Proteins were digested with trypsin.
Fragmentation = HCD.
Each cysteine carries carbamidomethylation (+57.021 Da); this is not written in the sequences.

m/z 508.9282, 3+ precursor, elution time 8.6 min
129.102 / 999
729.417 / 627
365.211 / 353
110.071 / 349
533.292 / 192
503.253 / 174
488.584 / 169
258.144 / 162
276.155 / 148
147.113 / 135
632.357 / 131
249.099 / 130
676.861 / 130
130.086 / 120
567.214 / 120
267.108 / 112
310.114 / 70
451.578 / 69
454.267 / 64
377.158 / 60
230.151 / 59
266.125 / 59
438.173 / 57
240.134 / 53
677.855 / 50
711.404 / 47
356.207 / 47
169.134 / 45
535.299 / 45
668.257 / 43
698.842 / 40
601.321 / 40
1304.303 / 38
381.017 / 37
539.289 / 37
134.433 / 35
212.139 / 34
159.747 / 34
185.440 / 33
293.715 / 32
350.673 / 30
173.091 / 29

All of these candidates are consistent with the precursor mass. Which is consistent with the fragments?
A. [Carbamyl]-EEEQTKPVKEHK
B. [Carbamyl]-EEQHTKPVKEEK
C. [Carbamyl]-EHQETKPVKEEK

The peptide is [Carbamyl]-EHQETKPVKEEK (C).

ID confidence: near certain
Fragment annotation:
mz,ion
129.102,y1-H2O
729.417,y6
365.211,y6^2+
110.071,imm H
533.292,y4
503.253,precursor-NH3^3+
258.144,y2-H2O
276.155,y2
147.113,y1
632.357,y5
676.861,y11^2+
130.086,y1-NH3
567.214,b4
310.114,b2
451.578,y11^3+
454.267,PVKE internal
230.151,TK internal
266.125,HQ internal
438.173,b3
711.404,y6-H2O
356.207,y6-H2O^2+
535.299,y9-H2O^2+
668.257,b5
212.139,TK-H2O internal